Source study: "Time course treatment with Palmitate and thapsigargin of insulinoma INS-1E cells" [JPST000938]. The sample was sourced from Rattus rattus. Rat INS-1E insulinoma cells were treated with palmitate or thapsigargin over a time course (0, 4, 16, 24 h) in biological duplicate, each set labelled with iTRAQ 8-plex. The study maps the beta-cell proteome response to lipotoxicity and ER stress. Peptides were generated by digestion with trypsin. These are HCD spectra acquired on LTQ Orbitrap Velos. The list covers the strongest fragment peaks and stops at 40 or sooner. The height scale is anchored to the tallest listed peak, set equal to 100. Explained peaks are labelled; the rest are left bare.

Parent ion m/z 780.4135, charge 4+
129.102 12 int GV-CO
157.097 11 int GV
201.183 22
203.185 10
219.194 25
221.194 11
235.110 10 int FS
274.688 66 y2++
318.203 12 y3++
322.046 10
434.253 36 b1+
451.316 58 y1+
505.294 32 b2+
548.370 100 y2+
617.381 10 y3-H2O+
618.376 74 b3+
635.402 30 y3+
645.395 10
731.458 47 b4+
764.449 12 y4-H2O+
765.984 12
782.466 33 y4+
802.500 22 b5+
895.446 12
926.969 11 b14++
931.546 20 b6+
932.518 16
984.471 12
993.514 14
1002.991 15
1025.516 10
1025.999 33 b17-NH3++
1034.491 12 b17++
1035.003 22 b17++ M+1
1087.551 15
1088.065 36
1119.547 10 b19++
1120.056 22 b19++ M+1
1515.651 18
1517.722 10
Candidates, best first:
#1 [iTRAQ8plex]-EALLAEM[Oxidation]GVAM[Oxidation]REDGGTLGVFSPK[iTRAQ8plex]	0.99
Calculated monoisotopic mass: 3117.6300 Da
Backbone bonds with an ion: 13 of 23